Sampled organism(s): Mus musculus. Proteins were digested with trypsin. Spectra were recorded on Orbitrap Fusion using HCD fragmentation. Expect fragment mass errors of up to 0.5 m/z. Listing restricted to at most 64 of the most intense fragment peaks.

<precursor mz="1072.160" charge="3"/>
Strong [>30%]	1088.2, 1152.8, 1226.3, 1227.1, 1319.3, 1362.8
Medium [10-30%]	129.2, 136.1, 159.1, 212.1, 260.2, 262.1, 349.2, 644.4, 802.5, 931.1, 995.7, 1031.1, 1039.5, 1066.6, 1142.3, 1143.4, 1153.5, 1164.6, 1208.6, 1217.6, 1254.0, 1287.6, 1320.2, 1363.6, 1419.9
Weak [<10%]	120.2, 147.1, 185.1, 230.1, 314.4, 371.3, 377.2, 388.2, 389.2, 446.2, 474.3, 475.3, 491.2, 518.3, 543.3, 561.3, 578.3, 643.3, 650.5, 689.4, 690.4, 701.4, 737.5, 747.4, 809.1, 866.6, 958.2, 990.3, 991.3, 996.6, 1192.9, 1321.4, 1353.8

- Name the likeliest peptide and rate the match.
  ASAFNSWFENAEEDLTDPVRCNSLEEIK, probability 0.99

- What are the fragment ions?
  [(120.2, "imm F"), (129.2, "y1-H2O"), (147.1, "y1"), (212.1, "b3-H2O"), (230.1, "b3"), (260.2, "y2"), (349.2, "a4"), (371.3, "y3-H2O"), (377.2, "b4"), (474.3, "b5-NH3"), (491.2, "b5"), (518.3, "y4"), (561.3, "b6-NH3"), (578.3, "b6"), (644.4, "y11++"), (701.4, "y6-NH3"), (747.4, "b7-NH3"), (809.1, "y14++"), (866.6, "y15++"), (931.1, "y16++"), (995.7, "y17++"), (1031.1, "y18++"), (1066.6, "precursor-H2O+++"), (1088.2, "y19++"), (1152.8, "y20++"), (1208.6, "b11-NH3"), (1226.3, "y21++"), (1287.6, "y11"), (1319.3, "y22++"), (1353.8, "y23-H2O++"), (1362.8, "y23++"), (1419.9, "y24++")]